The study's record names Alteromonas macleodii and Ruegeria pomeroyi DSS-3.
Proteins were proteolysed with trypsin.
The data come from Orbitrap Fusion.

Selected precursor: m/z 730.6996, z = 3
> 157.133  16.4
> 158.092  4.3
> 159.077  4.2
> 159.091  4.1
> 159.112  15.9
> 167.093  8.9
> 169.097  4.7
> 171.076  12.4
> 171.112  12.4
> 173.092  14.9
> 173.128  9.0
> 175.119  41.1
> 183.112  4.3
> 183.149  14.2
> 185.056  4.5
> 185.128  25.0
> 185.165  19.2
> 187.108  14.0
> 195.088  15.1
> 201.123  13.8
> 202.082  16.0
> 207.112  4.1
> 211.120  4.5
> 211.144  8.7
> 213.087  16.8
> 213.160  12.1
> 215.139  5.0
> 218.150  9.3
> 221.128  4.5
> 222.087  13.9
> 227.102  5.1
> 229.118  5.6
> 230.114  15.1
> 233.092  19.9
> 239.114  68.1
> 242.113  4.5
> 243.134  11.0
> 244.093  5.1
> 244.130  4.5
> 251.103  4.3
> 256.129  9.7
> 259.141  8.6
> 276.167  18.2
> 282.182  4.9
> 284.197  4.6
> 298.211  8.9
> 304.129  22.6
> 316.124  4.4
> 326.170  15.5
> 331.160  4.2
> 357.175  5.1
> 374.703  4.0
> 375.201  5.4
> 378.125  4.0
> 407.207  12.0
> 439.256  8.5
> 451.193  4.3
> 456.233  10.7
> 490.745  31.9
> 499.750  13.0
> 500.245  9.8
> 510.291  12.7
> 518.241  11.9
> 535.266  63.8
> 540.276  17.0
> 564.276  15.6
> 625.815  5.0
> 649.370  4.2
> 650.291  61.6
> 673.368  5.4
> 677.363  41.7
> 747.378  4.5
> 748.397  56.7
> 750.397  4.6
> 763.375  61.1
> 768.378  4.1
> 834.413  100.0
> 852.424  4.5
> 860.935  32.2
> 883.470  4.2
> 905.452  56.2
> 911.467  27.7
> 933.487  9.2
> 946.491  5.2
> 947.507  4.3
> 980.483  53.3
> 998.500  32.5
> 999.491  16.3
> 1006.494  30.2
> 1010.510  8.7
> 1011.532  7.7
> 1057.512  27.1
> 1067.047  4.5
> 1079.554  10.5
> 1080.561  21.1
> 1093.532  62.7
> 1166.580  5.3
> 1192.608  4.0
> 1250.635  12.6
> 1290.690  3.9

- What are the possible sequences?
  THPDLLAYSVSTAALDQMTR [99%]

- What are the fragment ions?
  int LA-CO	157.133
y1-NH3	158.092
int SV-CO	159.112
int SV-H2O	169.097
int TA	173.092
y1	175.119
int LA	185.128
int SV	187.108
int DL-CO	201.123
a2	211.120
int PD	213.087
int DL	229.118
int YS-H2O	233.092
b2	239.114
int DQ	244.093
int TAA	244.130
int YS	251.103
y2-NH3	259.141
y2	276.167
int LLA	298.211
int PDL	326.170
int STAA	331.160
int LDQ	357.175
b7++	374.703
y3	407.207
int PDLL	439.256
b4	451.193
b8++	456.233
b9-H2O++	490.745
b9++	499.750
int PDLLA	510.291
y4-NH3	518.241
y4	535.266
b10-H2O++	540.276
b5	564.276
a6	649.370
y5	650.291
b6	677.363
b7	748.397
y6	763.375
y7	834.413
a8	883.470
y8	905.452
b8	911.467
b9-H2O	980.483
b9	998.500
b19-H2O++	999.491
y9	1006.494
b10-H2O	1079.554
y10	1093.532
b11-H2O	1166.580
y11	1192.608

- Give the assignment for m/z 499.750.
  m/z 499.750 is due to b9++, that is, the first 9 residues (THPDLLAYS), charge 2+.

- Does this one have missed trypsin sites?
  The peptide contains none.

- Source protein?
  7-alpha-hydroxysteroid dehydrogenase, putative (SPO3654, Q5LMA9, Ruegeria pomeroyi), residues 155 to 174.